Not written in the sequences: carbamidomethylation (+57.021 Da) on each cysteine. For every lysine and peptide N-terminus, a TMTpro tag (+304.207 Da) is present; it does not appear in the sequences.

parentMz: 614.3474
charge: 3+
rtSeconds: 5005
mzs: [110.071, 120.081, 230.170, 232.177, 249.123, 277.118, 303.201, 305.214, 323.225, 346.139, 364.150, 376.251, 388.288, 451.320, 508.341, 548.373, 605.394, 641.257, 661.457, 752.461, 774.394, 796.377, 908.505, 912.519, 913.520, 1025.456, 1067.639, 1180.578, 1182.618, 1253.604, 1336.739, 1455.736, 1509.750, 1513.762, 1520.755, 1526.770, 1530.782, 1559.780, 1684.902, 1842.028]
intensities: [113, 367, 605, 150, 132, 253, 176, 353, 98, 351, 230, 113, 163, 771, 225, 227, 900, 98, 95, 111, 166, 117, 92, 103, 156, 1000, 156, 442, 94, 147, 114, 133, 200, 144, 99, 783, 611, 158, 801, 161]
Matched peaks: y1+ +K (451.320), y2+ +P (548.373), y3+ +L (661.457), y7+ (1067.639), y10+ +GPD (1336.739), b1+ +A (376.251), b5+ (774.394), b9+ (1180.578), intact tag (305.214)
Rank 1: AEGPDVAVDLPK with a sodium ion in place of a proton (+21.982 Da) (unlocalised)
How sure: fairly high, 90%
Species: Mus musculus | Observed mass: 1840.020 Da

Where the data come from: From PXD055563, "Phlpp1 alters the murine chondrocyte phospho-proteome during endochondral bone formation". Sample organism: Mus musculus. Proteins were digested with trypsin. The mass spectrometer used for acquisition was Orbitrap Fusion Lumos.